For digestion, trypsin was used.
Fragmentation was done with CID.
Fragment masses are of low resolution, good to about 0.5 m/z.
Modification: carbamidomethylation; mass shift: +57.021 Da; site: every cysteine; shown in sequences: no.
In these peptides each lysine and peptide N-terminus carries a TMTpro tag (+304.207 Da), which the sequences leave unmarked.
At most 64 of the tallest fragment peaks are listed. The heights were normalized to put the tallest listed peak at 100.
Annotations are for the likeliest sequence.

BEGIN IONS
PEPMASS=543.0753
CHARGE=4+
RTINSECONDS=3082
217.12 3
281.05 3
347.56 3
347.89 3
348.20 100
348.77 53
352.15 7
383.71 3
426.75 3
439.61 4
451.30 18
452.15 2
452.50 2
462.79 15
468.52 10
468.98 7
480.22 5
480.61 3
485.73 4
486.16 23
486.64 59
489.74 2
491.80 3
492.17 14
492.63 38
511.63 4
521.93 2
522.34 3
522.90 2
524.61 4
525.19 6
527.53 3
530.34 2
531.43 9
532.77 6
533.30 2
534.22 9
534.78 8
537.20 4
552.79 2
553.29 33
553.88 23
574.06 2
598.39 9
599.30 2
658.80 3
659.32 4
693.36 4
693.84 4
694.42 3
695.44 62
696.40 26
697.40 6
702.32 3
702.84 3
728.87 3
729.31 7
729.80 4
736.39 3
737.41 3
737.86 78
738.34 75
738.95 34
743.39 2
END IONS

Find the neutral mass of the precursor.
From (m/z − 1.00728) × 4 we get 2168.272 Da.

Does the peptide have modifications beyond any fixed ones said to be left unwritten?
No modifications to list.

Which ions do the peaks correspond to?
348.20 [y3++] | 737.86 [b9++] | 695.44 [y3] | 553.29 [b5++] | 696.40 [y3 iso1] | 451.30 [y1] | 598.39 [y2] | 737.41 [b1] | 599.30 [y2 iso1] | 452.15 [y1 iso1]

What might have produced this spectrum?
KDPGVPNSAPFK - 99%

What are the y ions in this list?
y1, y2 and y3.

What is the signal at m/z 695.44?
m/z 695.44 is y3: the last 3 residues (PFK), charge 1+.

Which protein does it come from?
Guanine nucleotide-binding protein-like 3 (GNL3, Q9BVP2), residues 46 to 57.